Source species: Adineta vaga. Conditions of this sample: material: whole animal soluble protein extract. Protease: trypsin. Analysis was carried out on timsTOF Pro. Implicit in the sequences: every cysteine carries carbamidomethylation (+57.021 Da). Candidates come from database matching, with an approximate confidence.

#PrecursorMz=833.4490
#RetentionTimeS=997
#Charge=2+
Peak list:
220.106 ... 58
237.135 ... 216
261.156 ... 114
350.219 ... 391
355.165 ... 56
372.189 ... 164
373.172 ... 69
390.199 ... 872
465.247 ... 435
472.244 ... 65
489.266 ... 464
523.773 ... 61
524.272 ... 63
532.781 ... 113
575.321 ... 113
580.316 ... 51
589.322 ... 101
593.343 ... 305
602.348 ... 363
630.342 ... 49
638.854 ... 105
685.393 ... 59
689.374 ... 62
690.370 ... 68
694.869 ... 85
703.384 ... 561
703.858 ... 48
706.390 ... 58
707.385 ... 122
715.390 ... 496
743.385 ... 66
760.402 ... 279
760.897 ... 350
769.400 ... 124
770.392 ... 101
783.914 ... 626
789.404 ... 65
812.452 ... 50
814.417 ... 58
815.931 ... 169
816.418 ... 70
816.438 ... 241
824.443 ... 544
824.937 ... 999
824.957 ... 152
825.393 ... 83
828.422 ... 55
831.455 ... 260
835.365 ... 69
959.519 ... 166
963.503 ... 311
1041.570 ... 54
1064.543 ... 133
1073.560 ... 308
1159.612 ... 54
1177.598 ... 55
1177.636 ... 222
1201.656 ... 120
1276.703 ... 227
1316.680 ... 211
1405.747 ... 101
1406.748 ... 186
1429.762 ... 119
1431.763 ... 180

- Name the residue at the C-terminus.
  Lysine, i.e. K.

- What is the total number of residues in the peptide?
  A total of 14 residues.

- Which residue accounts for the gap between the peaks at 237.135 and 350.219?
  The step is 113.084; leucine or isoleucine (L/I) has residue mass 113.084 and matches it.

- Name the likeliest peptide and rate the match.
  VHLDKNQQTLVENK
P(correct): 99%

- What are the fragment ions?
  b2+ = 237.135, y2+ = 261.156, b3+ = 350.219, y3-H2O+ = 372.189, y3-NH3+ = 373.172, y3+ = 390.199, b4+ = 465.247, y4-NH3+ = 472.244, y4+ = 489.266, b9-H2O++ = 523.773, b9-NH3++ = 524.272, b9++ = 532.781, b10-H2O++ = 580.316, b10++ = 589.322, b5+ = 593.343, y5+ = 602.348, b11-NH3++ = 630.342, b11++ = 638.854, y6-H2O+ = 685.393, b6-H2O+ = 689.374, b12-NH3++ = 694.869, b12++ = 703.384, y12-H2O++ = 706.390, b6+ = 707.385, y12++ = 715.390, b13++ = 760.402, b13++ isotope = 760.897, y13++ = 783.914, precursor-H2O++ = 824.443, precursor-NH3++ = 824.937, y7+ = 831.455, y8+ = 959.519, b8+ = 963.503, b9+ = 1064.543, y9+ = 1073.560, b10-H2O+ = 1159.612, b10+ = 1177.636, y10+ = 1201.656, b11+ = 1276.703, y11+ = 1316.680, b12+ = 1405.747, y12+ = 1429.762

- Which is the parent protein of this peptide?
  40S ribosomal protein S7 (EDS130_LOCUS35769, Q56J84, Adineta ricciae), residues 154 to 167 (other genes whose proteins hold it: 4).

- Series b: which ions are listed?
  b2, b3, b4, b5, b6, b8, b9, b10, b11, b12 and b13.

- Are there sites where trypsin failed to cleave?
  The enzyme failed to cut after K5, giving a count of 1.